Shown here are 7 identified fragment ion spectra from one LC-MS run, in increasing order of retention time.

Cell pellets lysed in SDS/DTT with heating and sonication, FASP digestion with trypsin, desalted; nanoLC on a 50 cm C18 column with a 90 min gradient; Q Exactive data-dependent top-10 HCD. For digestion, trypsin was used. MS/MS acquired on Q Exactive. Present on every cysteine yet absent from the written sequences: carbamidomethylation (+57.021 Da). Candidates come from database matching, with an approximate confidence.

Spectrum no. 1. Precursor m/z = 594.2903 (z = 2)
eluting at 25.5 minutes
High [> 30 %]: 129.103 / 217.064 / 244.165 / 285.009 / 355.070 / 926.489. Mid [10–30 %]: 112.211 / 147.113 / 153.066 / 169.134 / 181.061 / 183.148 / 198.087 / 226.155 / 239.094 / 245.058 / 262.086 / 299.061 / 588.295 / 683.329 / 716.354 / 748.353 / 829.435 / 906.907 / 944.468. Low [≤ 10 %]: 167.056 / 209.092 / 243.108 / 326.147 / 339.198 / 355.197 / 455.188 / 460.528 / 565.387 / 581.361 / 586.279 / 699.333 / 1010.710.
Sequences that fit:
  M[Oxidation]NPLQNTEPK [firm]
PTMs: oxidation on M1
Bond coverage: 6 of 9
Source protein: Cytosol non-specific dipeptidase (TPE_1481, S6A3Z7)
Location: 1-10
Measured neutral mass: 1186.566 Da
Identified fragments: 244.165 [y2], 926.489 [y8], 129.103 [y1-H2O], 262.086 [b2], 245.058 [b2-NH3], 198.087 [b2-CH4SO], 716.354 [y6], 829.435 [y7], 588.295 [y5], 147.113 [y1], 683.329 [int PLQNTE], 226.155 [y2-H2O], 455.188 [b4-NH3], 699.333 [y6-NH3], 339.198 [int PLQ], 355.197 [y3-H2O]

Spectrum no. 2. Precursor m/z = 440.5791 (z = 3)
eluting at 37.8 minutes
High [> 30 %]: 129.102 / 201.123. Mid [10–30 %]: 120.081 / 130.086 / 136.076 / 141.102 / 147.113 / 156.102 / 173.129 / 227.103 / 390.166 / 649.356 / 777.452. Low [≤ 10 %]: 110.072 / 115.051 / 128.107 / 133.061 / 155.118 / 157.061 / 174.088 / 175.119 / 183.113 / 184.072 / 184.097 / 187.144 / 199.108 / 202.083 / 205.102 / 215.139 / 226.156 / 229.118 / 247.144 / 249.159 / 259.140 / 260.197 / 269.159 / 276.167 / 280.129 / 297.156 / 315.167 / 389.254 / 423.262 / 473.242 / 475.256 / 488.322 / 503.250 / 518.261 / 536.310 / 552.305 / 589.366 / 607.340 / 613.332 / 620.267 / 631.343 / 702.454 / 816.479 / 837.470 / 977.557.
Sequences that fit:
  DINSIKPEYLK [firm]
PTMs: none
Bond coverage: 7 of 10
Source protein: Pyruvate, phosphate dikinase (TPE_0041, S6A7R4)
Location: 273-283
Measured neutral mass: 1318.715 Da
Identified fragments: 201.123 [a2], 129.102 [y1-H2O], 649.356 [y5], 390.166 [int PEY], 147.113 [y1], 130.086 [y1-NH3], 227.103 [int PE], 136.076 [immonium Y], 777.452 [y6], 202.083 [int NS], 423.262 [y3], 174.088 [int NS-CO], 260.197 [y2], 229.118 [b2], 503.250 [int PEYL], 631.343 [y5-H2O], 199.108 [int PE-CO], 518.261 [int KPEY], 184.072 [int NS-H2O], 315.167 [a3], 552.305 [y4], 226.156 [int KP]
Probably mixed in: FDDKNITVLTR, charge 3, m/z 441.24; its peaks: 175.119 [y1], 276.167 [y2], 389.254 [y3], 488.322 [y4], 589.366 [y5], 620.267 [b5], 702.454 [y6]

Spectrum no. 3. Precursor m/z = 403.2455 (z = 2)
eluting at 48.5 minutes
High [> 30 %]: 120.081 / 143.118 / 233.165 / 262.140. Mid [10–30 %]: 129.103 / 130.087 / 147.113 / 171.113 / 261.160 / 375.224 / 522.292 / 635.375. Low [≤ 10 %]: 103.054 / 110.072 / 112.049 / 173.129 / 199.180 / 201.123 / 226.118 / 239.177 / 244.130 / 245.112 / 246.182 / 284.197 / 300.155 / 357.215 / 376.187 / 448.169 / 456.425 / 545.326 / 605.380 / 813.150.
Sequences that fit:
  GLLFIDK [firm]
PTMs: none
Bond coverage: 5 of 6
Source protein: Band 7 domain-containing protein (TPE_1051, S5ZLU0)
Location: 141-147
Measured neutral mass: 804.476 Da
Identified fragments: 143.118 [a2], 262.140 [y2], 233.165 [int LF-CO], 120.081 [immonium F], 522.292 [y4], 147.113 [y1], 375.224 [y3], 261.160 [int LF], 129.103 [y1-H2O], 171.113 [b2], 635.375 [y5], 130.087 [y1-NH3], 244.130 [y2-H2O], 245.112 [y2-NH3], 376.187 [int FID], 284.197 [b3], 357.215 [y3-H2O]

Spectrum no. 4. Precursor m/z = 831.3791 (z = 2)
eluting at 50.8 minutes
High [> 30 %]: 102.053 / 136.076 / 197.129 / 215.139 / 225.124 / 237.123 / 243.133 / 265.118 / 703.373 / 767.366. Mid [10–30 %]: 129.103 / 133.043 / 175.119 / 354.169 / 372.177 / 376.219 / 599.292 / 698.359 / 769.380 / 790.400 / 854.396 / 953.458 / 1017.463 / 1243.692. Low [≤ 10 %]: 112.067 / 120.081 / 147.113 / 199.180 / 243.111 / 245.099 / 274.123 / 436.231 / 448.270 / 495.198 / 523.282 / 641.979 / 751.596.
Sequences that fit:
  ELELCYSPM[Oxidation]FGTAK [firm]
PTMs: oxidation on M9
Bond coverage: 8 of 13
Source protein: Coenzyme A disulfide reductase (TPE_2679, S6A585)
Location: 420-433
Measured neutral mass: 1660.744 Da
Identified fragments: 215.139 [a2], 243.133 [b2], 136.076 [immonium Y], 225.124 [b2-H2O], 767.366 [y7], 102.053 [a1], 703.373 [y7-CH4SO], 133.043 [immonium C(cam)], 372.177 [b3], 790.400 [y8-CH4SO], 129.103 [y1-H2O], 1017.463 [y9], 376.219 [y4], 354.169 [b3-H2O], 854.396 [y8], 120.081 [immonium F], 523.282 [y5], 274.123 [int LC], 147.113 [y1]

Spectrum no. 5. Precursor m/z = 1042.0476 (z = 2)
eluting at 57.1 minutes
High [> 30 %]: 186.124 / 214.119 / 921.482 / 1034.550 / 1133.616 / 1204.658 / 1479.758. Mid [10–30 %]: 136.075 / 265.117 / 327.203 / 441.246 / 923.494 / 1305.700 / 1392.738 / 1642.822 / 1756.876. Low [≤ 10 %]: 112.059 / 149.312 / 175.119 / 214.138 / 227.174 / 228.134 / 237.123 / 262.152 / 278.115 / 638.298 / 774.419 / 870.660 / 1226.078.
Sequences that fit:
  NVLNYSSTAVLPYSQALSR [firm]
PTMs: none
Bond coverage: 12 of 18
Source protein: Glucose-6-phosphate isomerase (pgi, S6A839)
Location: 326-344
Measured neutral mass: 2082.081 Da
Identified fragments: 921.482 [y8], 1034.550 [y9], 1479.758 [y14], 186.124 [a2], 1133.616 [y10], 214.119 [b2], 1204.658 [y11], 1392.738 [y13], 1642.822 [y15], 1756.876 [y16], 1305.700 [y12], 327.203 [b3], 441.246 [b4], 136.075 [immonium Y], 175.119 [y1], 262.152 [y2], 228.134 [int LN]

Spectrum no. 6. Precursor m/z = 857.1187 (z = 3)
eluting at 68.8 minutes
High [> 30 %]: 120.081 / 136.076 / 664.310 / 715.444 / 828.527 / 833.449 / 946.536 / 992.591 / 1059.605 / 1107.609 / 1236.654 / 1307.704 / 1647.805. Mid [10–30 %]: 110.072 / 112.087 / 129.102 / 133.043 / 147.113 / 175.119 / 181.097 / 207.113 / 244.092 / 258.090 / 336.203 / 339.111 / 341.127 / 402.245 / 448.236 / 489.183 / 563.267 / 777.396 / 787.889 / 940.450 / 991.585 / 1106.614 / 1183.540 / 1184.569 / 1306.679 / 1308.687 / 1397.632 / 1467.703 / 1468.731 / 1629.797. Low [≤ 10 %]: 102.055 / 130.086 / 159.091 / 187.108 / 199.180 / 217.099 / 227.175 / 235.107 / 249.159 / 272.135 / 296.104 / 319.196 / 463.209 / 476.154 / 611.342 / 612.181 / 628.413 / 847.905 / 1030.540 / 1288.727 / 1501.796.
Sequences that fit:
  VVHPITGELLIDVNEYITDETAK [firm]
PTMs: none
Bond coverage: 13 of 22
Source protein: DNA-directed RNA polymerase subunit beta' (rpoC, S5ZS96)
Location: 817-839
Measured neutral mass: 2568.334 Da
Identified fragments: 946.536 [b9], 136.076 [immonium Y], 833.449 [b8], 1059.605 [b10], 664.310 [y6], 336.203 [b3], 940.450 [y8], 110.072 [immonium H], 147.113 [y1], 777.396 [y7], 1183.540 [y10], 563.267 [y5], 1397.632 [y12], 448.236 [y4], 129.102 [y1-H2O], 319.196 [y3], 102.055 [immonium E], 130.086 [y1-NH3]

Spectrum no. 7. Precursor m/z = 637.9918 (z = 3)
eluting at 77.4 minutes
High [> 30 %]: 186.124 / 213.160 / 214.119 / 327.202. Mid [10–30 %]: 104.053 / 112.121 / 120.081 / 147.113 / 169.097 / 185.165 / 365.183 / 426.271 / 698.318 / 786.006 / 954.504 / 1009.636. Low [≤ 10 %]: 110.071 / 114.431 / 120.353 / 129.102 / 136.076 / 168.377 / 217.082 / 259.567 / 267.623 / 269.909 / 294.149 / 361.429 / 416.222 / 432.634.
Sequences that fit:
  NVLVLLTDMTNFADAM[Oxidation]K [good]
PTMs: oxidation on M16
Bond coverage: 7 of 16
Source protein: V-type ATP synthase beta chain (atpB, S5ZNT7)
Location: 231-247
Measured neutral mass: 1910.954 Da
Identified fragments: 186.124 [a2], 214.119 [b2], 327.202 [b3], 213.160 [int VL], 185.165 [int VL-CO], 365.183 [y3], 120.081 [immonium F], 426.271 [b4], 104.053 [immonium M], 698.318 [y6], 147.113 [y1], 217.082 [int TD], 294.149 [y2], 129.102 [y1-H2O]